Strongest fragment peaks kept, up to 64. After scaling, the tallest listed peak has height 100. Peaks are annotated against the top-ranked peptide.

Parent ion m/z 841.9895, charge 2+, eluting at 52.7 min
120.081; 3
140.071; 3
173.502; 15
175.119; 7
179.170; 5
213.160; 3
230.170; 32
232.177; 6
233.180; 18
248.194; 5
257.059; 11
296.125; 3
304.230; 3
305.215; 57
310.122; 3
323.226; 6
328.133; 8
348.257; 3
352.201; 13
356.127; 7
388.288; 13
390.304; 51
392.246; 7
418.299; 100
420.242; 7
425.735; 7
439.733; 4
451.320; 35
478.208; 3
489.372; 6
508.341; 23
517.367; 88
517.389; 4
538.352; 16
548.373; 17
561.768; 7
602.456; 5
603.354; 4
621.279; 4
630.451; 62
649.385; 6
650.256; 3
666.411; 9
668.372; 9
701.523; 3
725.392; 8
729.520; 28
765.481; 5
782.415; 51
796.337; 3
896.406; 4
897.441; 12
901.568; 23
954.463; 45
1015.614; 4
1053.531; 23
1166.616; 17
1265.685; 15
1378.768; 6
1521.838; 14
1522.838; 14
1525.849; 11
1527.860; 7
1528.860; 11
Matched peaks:
internal-VI: 213.160
intact tag: 305.215
a_1: 390.304
b_1: 418.299
y_1: 451.320
a_2: 489.372
y_2: 508.341
b_2: 517.367
a_3: 602.456
b_3: 630.451
y_3: 668.372
a_4: 701.523
y_4: 725.392
b_4: 729.520
y_5: 782.415
y_6: 897.441
b_6: 901.568
y_7: 954.463
b_8: 1015.614
y_8: 1053.531
y_9: 1166.616
y_10: 1265.685
Proposed peptide: [TMTpro]-IVIVGDGGC[Carbamidomethyl]GK[TMTpro], probability 0.99
Chemical formula: C61[13C]14H129N15[15N]4O21S; Intensity explained: 66%; Bonds covered: 10 of 10; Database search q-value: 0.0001; Protein: RCG21806 (Rhof, A6J167); Residues: 22-32; Organism: Rattus norvegicus; Observed mass: 1681.964 Da

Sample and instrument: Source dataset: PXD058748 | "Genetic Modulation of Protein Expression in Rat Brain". Source species: Rattus norvegicus. Conditions of this sample: material: whole brain. Proteins were cut into peptides with trypsin. Precursors were fragmented using HCD; instrument: Orbitrap Fusion.